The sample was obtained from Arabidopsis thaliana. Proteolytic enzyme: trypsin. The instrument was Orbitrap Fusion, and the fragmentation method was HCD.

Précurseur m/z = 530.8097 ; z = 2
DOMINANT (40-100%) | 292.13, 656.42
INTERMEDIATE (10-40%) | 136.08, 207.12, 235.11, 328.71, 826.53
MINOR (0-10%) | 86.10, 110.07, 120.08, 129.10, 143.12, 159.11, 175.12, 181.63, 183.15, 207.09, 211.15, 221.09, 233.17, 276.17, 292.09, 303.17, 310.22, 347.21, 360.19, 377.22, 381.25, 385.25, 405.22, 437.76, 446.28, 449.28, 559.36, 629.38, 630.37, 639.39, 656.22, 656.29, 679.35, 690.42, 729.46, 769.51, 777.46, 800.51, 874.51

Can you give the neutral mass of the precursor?
Neutral mass: 1059.605 Da; formula: (m/z − 1.00728) × 2.

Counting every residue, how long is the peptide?
10 residues.

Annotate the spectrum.
175.12 y1 +R; 276.17 y2 +T; 347.21 y3 +A; 446.28 y4 +V; 559.36 y5 +I; 656.42 y6 +P; 328.71 y6++; 385.25 y7++ +L; 826.53 y8 +G; 235.11 b2 +AY; 292.13 b3 +G; 405.22 b4 +L; 639.39 y6-NH3; 207.12 a2; 377.22 a4; 183.15 internal LP-CO; 211.15 internal LP; 221.09 internal YG; 310.22 internal PIV; 381.25 internal GLPI; 86.10 Imm-L/I; 136.08 Imm-Y

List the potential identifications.
AYGLPIVATR, probability 99%